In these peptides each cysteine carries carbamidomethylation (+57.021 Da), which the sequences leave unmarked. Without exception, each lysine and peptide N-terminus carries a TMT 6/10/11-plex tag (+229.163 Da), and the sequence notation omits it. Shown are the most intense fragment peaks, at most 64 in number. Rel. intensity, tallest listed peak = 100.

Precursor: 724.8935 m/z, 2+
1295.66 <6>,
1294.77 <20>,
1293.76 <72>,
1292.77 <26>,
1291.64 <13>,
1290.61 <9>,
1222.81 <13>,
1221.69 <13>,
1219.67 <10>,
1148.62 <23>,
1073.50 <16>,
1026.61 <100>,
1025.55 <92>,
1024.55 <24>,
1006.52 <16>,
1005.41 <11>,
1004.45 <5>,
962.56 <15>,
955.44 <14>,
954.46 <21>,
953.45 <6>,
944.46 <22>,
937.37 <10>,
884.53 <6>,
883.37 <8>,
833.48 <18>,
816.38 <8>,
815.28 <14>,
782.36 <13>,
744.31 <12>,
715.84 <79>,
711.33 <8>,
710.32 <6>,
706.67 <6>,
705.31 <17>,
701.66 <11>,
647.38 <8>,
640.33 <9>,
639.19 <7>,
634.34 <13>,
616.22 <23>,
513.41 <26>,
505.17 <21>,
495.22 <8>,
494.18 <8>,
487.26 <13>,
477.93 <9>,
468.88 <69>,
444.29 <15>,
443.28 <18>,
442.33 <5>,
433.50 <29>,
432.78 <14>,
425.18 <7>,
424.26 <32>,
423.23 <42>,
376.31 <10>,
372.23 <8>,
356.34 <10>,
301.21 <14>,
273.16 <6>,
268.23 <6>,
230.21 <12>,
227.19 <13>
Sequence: AWEQAEEK
Estimated confidence: near certain
Error: +0.8 ppm
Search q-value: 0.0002
Protein's organism: Paratrimastix pyriformis
Observed mass: 1447.772 Da
Marked peaks:
mz,ion
273.16,a1
301.21,b1
376.31,y1
487.26,b2
505.17,y2
616.22,b3
634.34,y3
705.31,y4
715.84,precursor-H2O^2
744.31,b4
815.28,b5
833.48,y5
944.46,b6
962.56,y6
1073.50,b7
1148.62,y7

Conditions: The sample under study is from Paratrimastix pyriformis. The sample: material: cells; tmt channels: differential centrifugation subcellular fractions (LOPIT). The proteins underwent trypsin digestion. Fragmentation: CID; instrument: Orbitrap Fusion. Fragment m/z values are accurate only to about 0.5.